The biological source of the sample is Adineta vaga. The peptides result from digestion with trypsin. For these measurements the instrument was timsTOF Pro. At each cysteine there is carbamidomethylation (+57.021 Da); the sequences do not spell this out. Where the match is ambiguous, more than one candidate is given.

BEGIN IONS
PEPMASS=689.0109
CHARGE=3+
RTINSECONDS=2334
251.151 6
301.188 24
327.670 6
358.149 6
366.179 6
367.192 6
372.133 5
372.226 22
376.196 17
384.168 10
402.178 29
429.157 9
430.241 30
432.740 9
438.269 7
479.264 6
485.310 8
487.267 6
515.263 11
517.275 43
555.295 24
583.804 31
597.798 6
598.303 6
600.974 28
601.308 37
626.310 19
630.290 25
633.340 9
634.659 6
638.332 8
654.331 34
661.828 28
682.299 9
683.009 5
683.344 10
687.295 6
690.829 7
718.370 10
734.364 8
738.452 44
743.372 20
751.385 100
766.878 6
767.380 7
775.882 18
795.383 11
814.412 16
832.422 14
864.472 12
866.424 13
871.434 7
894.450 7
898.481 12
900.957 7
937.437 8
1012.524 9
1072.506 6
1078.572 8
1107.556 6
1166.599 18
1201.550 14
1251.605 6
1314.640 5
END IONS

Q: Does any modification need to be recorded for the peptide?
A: Modifications to report: none.

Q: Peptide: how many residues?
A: 20 residues.

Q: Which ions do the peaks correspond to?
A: y4 = 430.24; y5 = 517.28; y6 = 654.33; y6²⁺ = 327.67; y7 = 751.39; y7²⁺ = 376.20; y8 = 864.47; y8²⁺ = 432.74; y11 = 1107.56; y12²⁺ = 597.80; y13 = 1251.61; y13²⁺ = 626.31; y14²⁺ = 661.83; y15²⁺ = 718.37; y16²⁺ = 775.88; y17²⁺ = 832.42; y18²⁺ = 900.96; y18³⁺ = 600.97; y19³⁺ = 634.66; b3 = 402.18; b4 = 515.26; b5 = 630.29; b6 = 743.37; b7 = 814.41; b8 = 871.43; b11 = 1072.51; b12 = 1201.55; b13 = 1314.64; y7-NH3 = 734.36; y7-H2O²⁺ = 367.19; y16-H2O²⁺ = 766.88; b3-H2O = 384.17; a4 = 487.27; precursor-H2O³⁺ = 683.01; internal HL = 251.15; internal HLD = 366.18; internal HLDI = 479.26; y12²⁺ 13C = 598.30; y18³⁺ 13C = 601.31; precursor-H2O³⁺ 13C = 683.34; y16-H2O²⁺ 13C = 767.38

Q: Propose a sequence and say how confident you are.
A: YTHLDIAGSGGELPHSPTGR
Assignment confidence: 99%